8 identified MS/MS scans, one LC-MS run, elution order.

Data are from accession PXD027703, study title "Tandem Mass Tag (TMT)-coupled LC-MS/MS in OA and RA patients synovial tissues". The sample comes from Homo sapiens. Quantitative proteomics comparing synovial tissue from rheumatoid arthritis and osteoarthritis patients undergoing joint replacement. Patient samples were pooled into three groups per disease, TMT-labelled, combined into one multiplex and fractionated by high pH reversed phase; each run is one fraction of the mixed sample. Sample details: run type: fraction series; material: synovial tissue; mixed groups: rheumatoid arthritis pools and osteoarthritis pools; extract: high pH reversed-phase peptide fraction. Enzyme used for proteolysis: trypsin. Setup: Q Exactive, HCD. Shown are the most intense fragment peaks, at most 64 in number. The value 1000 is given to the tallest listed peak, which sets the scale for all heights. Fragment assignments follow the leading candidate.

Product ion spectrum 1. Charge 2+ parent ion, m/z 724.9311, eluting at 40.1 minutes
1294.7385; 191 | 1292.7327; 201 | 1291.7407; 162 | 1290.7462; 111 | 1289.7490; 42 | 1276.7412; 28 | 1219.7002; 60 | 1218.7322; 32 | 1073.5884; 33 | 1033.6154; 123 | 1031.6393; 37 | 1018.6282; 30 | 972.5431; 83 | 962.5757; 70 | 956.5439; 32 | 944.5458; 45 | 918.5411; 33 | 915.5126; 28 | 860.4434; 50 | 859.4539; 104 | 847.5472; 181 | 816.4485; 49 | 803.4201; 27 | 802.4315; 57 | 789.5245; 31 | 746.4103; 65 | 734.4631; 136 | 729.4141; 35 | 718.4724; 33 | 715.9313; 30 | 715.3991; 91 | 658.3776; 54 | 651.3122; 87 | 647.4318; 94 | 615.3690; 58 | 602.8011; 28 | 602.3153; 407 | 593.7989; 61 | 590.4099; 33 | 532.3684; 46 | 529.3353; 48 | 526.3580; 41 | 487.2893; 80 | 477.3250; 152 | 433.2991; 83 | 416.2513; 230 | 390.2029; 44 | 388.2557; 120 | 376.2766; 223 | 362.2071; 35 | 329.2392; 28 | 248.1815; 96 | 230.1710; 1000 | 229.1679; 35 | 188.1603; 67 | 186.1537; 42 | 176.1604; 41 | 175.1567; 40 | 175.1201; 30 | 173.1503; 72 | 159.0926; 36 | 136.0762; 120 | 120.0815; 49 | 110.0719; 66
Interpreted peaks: 159.0926 -> Imm-W, 230.1710 -> cleaved tag, 376.2766 -> y(1), 388.2557 -> a(1), 416.2513 -> b(1), 477.3250 -> y(2), 487.2893 -> b(2), 590.4099 -> y(3), 602.3153 -> b(3), 647.4318 -> y(4), 715.3991 -> b(4), 715.9313 -> parent-H2O²⁺, 734.4631 -> y(5), 802.4315 -> b(5), 847.5472 -> y(6), 859.4539 -> b(6), 944.5458 -> a(7), 962.5757 -> y(7), 972.5431 -> b(7), 1033.6154 -> y(8), 1073.5884 -> b(8)
Candidate: (tmt)-WADLSGITK(tmt)
Chance of being right: 0.99
Precursor neutral mass: 1447.848 Da; Order taken from the database: none

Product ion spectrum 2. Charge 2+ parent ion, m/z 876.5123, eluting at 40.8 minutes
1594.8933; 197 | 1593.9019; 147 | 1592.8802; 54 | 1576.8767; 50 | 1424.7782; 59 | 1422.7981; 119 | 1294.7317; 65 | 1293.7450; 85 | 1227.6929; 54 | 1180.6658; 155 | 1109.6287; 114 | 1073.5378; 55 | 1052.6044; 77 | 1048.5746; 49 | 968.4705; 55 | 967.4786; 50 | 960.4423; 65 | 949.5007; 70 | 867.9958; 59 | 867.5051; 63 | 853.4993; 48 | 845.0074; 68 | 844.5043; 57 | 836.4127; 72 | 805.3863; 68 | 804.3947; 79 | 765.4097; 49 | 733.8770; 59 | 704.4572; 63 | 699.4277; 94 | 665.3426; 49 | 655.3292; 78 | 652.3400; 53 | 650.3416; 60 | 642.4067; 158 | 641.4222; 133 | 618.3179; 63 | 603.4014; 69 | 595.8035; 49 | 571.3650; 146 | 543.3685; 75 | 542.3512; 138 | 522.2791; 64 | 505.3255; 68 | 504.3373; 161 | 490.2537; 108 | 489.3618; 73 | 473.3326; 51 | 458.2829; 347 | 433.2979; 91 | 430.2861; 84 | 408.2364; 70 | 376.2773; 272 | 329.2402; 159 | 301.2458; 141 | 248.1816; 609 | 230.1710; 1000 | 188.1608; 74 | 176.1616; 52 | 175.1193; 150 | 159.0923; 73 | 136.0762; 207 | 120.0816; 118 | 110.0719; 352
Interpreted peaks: 136.0762 -> Imm-Y, 159.0923 -> Imm-W, 230.1710 -> cleaved tag, 376.2773 -> y(1), 504.3373 -> y(2), 522.2791 -> b(2), 603.4014 -> y(3), 650.3416 -> b(3), 704.4572 -> y(4), 836.4127 -> b(4), 867.5051 -> parent-H2O²⁺, 867.9958 -> parent-NH3²⁺, 949.5007 -> b(5), 1048.5746 -> b(6)
Candidate: (tmt)-YEQWIVTVQK(tmt)
Chance of being right: 0.98
Precursor neutral mass: 1751.010 Da; Order taken from the database: Y1-E2
Probable second peptide in the scan: (tmt)-VEIAGPGFINVHLR (2+), giving 175.1193 -> y(1), 458.2829 -> b(2), 571.3650 -> b(3), 642.4067 -> b(4), 699.4277 -> b(5), 853.4993 -> b(7), 1052.6044 -> y(9), 1109.6287 -> y(10), 1180.6658 -> y(11), 1227.6929 -> b(10), 1293.7450 -> y(12), 1422.7981 -> y(13)

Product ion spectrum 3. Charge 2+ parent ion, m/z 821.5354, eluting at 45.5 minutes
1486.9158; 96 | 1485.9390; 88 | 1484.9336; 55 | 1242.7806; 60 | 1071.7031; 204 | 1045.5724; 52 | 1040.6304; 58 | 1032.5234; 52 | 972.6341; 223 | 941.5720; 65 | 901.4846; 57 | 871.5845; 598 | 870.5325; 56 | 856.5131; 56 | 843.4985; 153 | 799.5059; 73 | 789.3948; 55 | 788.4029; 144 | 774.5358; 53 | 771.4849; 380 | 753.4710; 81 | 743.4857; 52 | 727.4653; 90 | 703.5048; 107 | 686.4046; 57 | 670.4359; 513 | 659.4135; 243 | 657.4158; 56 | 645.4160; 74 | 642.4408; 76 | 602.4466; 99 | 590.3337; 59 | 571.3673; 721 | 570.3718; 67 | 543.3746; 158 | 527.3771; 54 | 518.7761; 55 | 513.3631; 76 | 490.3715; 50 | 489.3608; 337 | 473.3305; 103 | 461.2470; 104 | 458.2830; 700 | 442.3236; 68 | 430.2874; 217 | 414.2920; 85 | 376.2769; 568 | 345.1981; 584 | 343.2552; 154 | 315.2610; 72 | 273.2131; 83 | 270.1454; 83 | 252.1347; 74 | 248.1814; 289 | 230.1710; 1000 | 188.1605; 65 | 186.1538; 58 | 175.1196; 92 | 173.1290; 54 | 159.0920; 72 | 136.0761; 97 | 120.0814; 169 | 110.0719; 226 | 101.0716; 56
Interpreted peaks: 230.1710 -> cleaved tag, 252.1347 -> internal-TPA-H2O, 270.1454 -> internal-TPA, 345.1981 -> b(1), 376.2769 -> y(1), 430.2874 -> a(2), 458.2830 -> b(2), 489.3608 -> y(2), 543.3746 -> a(3), 571.3673 -> b(3), 602.4466 -> y(3), 642.4408 -> a(4), 670.4359 -> b(4), 743.4857 -> a(5), 753.4710 -> b(5)-H2O, 771.4849 -> b(5), 774.5358 -> y(5), 871.5845 -> y(6), 972.6341 -> y(7), 1040.6304 -> b(8), 1071.7031 -> y(8)
Candidate: (tmt)-DLIVTPATILK(tmt)
Chance of being right: 0.99
Precursor neutral mass: 1641.056 Da; Order taken from the database: A7-T8

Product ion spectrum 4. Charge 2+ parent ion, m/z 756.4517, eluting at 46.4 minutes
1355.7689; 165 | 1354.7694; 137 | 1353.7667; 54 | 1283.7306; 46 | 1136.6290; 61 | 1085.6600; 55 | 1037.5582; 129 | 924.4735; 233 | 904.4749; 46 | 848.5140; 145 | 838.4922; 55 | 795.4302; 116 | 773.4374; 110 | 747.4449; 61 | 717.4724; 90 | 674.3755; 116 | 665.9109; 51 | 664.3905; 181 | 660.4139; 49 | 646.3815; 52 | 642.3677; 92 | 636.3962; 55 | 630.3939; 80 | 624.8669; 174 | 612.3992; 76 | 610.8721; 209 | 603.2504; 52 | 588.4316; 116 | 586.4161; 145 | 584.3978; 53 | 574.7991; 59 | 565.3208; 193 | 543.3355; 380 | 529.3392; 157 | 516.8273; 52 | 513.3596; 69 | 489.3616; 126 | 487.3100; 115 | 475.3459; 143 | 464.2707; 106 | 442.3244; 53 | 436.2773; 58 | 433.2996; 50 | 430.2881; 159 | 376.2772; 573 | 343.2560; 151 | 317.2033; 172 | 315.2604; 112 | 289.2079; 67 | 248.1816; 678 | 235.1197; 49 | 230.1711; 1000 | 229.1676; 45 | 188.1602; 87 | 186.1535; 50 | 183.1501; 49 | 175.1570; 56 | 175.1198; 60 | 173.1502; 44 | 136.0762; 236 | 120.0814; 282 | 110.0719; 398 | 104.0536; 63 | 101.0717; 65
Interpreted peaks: 104.0536 -> Imm-M, 120.0814 -> Imm-F, 230.1711 -> cleaved tag, 289.2079 -> a(1), 317.2033 -> b(1), 376.2772 -> y(1), 436.2773 -> a(2), 464.2707 -> b(2), 475.3459 -> y(2), 565.3208 -> b(3), 588.4316 -> y(3), 636.3962 -> a(4), 646.3815 -> b(4)-H2O, 664.3905 -> b(4), 717.4724 -> y(4), 747.4449 -> parent-H2O²⁺, 795.4302 -> b(5), 848.5140 -> y(5), 924.4735 -> b(6), 1037.5582 -> b(7), 1136.6290 -> b(8)
Candidate: (tmt)-SFTVMELVK(tmt)
Chance of being right: 0.99
Precursor neutral mass: 1510.889 Da; Order taken from the database: none

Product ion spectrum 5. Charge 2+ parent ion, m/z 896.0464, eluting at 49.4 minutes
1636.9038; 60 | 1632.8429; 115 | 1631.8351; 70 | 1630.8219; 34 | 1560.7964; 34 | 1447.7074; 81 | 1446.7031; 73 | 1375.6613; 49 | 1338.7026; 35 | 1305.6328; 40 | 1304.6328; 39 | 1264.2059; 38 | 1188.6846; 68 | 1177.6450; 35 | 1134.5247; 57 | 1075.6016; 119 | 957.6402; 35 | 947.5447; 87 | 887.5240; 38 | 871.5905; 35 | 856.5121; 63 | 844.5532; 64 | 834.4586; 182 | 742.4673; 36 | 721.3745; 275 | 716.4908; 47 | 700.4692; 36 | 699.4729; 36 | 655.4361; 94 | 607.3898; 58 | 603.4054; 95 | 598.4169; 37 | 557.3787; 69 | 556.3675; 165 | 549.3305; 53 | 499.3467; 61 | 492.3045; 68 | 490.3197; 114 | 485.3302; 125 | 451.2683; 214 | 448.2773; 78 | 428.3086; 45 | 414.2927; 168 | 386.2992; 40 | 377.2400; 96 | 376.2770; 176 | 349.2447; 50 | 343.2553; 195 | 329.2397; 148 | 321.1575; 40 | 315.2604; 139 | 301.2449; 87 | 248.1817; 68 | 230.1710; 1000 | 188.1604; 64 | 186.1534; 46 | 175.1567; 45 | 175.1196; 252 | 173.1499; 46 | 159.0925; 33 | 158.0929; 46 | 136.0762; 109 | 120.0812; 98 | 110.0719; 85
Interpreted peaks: 120.0812 -> Imm-F, 230.1710 -> cleaved tag, 349.2447 -> a(1), 376.2770 -> y(1), 377.2400 -> b(1), 448.2773 -> b(2), 490.3197 -> y(2), 549.3305 -> b(3), 603.4054 -> y(3), 716.4908 -> y(4), 721.3745 -> b(5), 834.4586 -> b(6), 844.5532 -> y(5), 947.5447 -> b(7), 957.6402 -> y(6), 1075.6016 -> b(8), 1188.6846 -> b(9)
Candidate: (tmt)-FATGDIIQIINK(tmt)
Chance of being right: 0.99
Precursor neutral mass: 1790.078 Da; Order taken from the database: G4-D5

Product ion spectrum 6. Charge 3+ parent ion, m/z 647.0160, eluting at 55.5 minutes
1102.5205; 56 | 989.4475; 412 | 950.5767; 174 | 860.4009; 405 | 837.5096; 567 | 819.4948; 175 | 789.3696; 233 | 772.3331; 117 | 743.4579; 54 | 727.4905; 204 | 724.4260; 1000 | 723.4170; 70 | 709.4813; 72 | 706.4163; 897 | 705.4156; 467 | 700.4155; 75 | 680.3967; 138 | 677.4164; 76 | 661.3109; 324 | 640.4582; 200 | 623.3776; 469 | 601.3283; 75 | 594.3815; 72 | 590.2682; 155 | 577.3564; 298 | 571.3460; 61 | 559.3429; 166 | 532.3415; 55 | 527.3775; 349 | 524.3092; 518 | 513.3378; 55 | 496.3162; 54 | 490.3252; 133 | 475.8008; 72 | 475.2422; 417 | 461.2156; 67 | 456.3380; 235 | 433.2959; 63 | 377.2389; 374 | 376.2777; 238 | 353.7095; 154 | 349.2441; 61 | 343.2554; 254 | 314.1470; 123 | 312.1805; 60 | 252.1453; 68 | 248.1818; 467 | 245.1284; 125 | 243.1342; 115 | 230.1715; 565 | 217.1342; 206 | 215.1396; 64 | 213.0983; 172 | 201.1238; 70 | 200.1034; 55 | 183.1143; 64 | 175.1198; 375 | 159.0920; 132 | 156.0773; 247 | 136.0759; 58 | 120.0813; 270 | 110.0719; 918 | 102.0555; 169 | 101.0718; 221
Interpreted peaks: 101.0718 -> Imm-Q, 102.0555 -> Imm-E, 110.0719 -> Imm-H, 120.0813 -> Imm-F, 136.0759 -> Imm-Y, 175.1198 -> y(1), 183.1143 -> internal-VT-H2O, 200.1034 -> internal-AQ, 201.1238 -> internal-VT, 215.1396 -> internal-TL, 230.1715 -> cleaved tag, 243.1342 -> internal-LE, 312.1805 -> y(2), 349.2441 -> a(1), 377.2389 -> b(1), 475.2422 -> y(3), 496.3162 -> a(2), 524.3092 -> b(2), 590.2682 -> y(4), 623.3776 -> b(3), 661.3109 -> y(5), 706.4163 -> b(4)-H2O, 724.4260 -> b(4), 772.3331 -> y(6)-NH3, 789.3696 -> y(6), 819.4948 -> b(5)-H2O, 837.5096 -> b(5), 860.4009 -> y(7), 989.4475 -> y(8), 1102.5205 -> y(9)
Candidate: (tmt)-FFVTLLEAQADYHR
Chance of being right: 0.99
Precursor neutral mass: 1938.026 Da; Order taken from the database: none

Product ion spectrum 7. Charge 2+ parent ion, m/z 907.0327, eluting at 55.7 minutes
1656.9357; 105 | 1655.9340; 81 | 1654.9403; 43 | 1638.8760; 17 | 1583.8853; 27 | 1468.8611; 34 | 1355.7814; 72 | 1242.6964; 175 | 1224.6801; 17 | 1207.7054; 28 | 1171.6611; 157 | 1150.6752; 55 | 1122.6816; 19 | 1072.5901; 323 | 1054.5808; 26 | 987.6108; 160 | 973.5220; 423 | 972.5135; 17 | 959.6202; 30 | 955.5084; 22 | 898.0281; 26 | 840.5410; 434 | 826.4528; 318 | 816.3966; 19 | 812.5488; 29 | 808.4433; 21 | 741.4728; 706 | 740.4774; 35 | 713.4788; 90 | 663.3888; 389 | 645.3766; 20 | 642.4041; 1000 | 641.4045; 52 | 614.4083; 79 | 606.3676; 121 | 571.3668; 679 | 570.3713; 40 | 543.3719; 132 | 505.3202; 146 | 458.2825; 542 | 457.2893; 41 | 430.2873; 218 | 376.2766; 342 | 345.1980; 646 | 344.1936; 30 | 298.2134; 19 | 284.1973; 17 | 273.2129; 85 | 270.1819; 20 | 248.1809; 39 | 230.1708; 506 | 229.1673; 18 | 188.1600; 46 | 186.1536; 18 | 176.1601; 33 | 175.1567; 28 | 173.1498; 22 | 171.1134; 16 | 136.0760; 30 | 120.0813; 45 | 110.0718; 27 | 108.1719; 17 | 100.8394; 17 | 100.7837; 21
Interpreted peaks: 120.0813 -> Imm-F, 136.0760 -> Imm-Y, 171.1134 -> internal-AV, 230.1708 -> cleaved tag, 270.1819 -> internal-AVV, 284.1973 -> internal-LAV, 298.2134 -> internal-LLA, 345.1980 -> b(1), 376.2766 -> y(1), 430.2873 -> a(2), 458.2825 -> b(2), 505.3202 -> y(2), 543.3719 -> a(3), 571.3668 -> b(3), 606.3676 -> y(3), 614.4083 -> a(4), 642.4041 -> b(4), 645.3766 -> y(4)-H2O, 663.3888 -> y(4), 713.4788 -> a(5), 741.4728 -> b(5), 808.4433 -> y(5)-H2O, 812.5488 -> a(6), 826.4528 -> y(5), 840.5410 -> b(6), 898.0281 -> parent-H2O²⁺, 955.5084 -> y(6)-H2O, 959.6202 -> a(7), 973.5220 -> y(6), 987.6108 -> b(7), 1054.5808 -> y(7)-H2O, 1072.5901 -> y(7), 1122.6816 -> a(8), 1150.6752 -> b(8), 1171.6611 -> y(8), 1207.7054 -> b(9), 1224.6801 -> y(9)-H2O, 1242.6964 -> y(9), 1355.7814 -> y(10), 1468.8611 -> y(11)
Candidate: (tmt)-DLLAVVFYGTEK(tmt)
Chance of being right: 0.99
Precursor neutral mass: 1812.051 Da; Order taken from the database: none

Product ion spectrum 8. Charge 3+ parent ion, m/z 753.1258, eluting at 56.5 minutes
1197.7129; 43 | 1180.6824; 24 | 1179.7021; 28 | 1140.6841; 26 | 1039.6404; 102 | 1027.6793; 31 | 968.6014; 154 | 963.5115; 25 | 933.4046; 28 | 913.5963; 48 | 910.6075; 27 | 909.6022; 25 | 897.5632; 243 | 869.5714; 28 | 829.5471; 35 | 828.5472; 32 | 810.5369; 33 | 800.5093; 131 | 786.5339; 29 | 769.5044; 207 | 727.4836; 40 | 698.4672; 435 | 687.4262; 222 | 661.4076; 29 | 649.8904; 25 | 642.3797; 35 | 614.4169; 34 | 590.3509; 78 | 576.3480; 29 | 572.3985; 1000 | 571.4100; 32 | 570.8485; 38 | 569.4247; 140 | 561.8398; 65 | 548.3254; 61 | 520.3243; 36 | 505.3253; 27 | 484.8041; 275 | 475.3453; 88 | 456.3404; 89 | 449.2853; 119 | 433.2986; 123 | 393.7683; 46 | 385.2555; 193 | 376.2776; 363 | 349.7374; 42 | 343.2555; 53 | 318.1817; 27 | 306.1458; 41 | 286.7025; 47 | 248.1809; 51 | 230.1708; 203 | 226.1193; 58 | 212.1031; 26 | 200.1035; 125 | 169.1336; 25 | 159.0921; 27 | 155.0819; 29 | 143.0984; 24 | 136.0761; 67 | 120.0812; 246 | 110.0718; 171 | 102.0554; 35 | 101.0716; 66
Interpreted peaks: 101.0716 -> Imm-Q, 102.0554 -> Imm-E, 120.0812 -> Imm-F, 200.1035 -> internal-AQ, 230.1708 -> cleaved tag, 286.7025 -> y(3)²⁺, 306.1458 -> internal-TGF, 318.1817 -> internal-GFL, 343.2555 -> b(1), 376.2776 -> y(1), 456.3404 -> b(2), 475.3453 -> y(2), 569.4247 -> b(3), 572.3985 -> y(3), 687.4262 -> y(4), 698.4672 -> b(4), 769.5044 -> b(5), 800.5093 -> y(5), 869.5714 -> a(6), 897.5632 -> b(6), 913.5963 -> y(6), 968.6014 -> b(7), 1039.6404 -> b(8), 1140.6841 -> b(9), 1179.7021 -> b(10)-H2O, 1180.6824 -> b(10)-NH3, 1197.7129 -> b(10)
Candidate: (tmt)-LLLEAQAATGFLLDPVK(tmt)
Chance of being right: 0.99
Precursor neutral mass: 2256.356 Da; Order taken from the database: none